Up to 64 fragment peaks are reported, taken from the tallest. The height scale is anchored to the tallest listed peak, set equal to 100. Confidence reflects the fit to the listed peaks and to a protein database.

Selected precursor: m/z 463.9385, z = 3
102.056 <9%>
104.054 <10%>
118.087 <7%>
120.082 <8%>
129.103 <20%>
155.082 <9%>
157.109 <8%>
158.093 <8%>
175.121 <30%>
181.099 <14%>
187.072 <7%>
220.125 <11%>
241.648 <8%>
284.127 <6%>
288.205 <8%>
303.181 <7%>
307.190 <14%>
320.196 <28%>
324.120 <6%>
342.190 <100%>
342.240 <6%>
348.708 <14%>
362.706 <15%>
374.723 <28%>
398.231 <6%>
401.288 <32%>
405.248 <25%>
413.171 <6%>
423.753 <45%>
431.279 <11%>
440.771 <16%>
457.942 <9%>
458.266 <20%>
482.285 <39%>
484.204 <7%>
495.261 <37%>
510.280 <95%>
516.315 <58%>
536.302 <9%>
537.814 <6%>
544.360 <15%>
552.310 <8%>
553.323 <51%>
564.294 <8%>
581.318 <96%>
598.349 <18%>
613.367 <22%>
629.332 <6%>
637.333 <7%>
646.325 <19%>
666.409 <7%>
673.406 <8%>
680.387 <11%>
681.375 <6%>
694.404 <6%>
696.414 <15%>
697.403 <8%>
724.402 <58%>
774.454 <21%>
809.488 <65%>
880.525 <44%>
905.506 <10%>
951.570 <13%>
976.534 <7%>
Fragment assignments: 175.12 is y1, 288.21 is y2, 401.29 is y3, 516.32 is y4, 613.37 is y5, 307.19 is y5 2+, 696.41 is y6, 348.71 is y6 2+, 809.49 is y7, 405.25 is y7 2+, 880.53 is y8, 440.77 is y8 2+, 951.57 is y9, 553.32 is y11 2+, 342.19 is b3, 220.13 is b4 2+, 510.28 is b5, 581.32 is b6, 694.40 is b7, 495.26 is b10 2+, 157.11 is y1-H2O, 158.09 is y1-NH3, 564.29 is b6-NH3, 482.29 is a5, 666.41 is a7, 457.94 is precursor-H2O 3+, 458.27 is precursor-NH3 3+, 155.08 is internal GP, 181.10 is internal T[Dehydrated]P
Best hit: RQGPAALT[Dehydrated]PDLLR
Reliability: 90%
Monoisotopic mass: 1388.7888 Da; Error: +3.5 ppm; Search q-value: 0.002; Stretches of unproven order: R1-Q2

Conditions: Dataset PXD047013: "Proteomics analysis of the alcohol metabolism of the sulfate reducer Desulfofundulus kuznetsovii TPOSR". Species of origin: Desulfofundulus sp. TPOSR. The sample: strain: TPOSR (DSM 110707); genome: GCF_011393055.1; material: cells; treatment: lactate (20 mM) as electron donor; time: mid-exponential phase. Protease for the digest: trypsin. Data were collected with HCD fragmentation on Orbitrap Exploris 480.